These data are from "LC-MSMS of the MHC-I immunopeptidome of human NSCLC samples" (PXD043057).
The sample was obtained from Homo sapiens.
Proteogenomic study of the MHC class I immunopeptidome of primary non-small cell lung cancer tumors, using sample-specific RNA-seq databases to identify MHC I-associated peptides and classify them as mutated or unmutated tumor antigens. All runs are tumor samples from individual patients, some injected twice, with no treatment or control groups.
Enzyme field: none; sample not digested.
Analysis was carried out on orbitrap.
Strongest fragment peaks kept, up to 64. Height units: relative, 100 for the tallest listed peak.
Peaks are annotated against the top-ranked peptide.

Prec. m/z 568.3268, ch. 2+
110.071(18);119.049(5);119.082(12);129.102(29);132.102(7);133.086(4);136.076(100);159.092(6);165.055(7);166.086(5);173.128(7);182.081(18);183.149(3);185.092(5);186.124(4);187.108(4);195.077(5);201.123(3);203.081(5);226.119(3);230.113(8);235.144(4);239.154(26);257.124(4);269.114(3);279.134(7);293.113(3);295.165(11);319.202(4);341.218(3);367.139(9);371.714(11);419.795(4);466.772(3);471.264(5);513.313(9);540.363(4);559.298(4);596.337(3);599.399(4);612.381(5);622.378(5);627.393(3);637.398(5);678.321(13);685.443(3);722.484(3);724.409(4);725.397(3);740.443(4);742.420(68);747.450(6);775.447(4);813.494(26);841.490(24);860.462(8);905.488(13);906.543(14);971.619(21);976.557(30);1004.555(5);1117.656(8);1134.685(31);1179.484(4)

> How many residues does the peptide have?
Its length is 9 residues.

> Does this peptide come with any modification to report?
No modifications to list.

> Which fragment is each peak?
y(1) = 132.102 | y(2) = 295.165 | y(7) = 906.543 | b(2) = 230.113 | b(5) = 627.393 | b(6) = 742.420 | b(6)^2 = 371.714 | b(7) = 841.490 | b(8) = 1004.555 | b(6)-H2O = 724.409 | b(6)-NH3 = 725.397 | a(5) = 599.399 | a(7) = 813.494 | a(8) = 976.557 | internal KRLD = 513.313 | imm(Y) = 136.076

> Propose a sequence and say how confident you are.
TQKRLDVYL
Certainty: 0.99

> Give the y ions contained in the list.
y1, y2 and y7.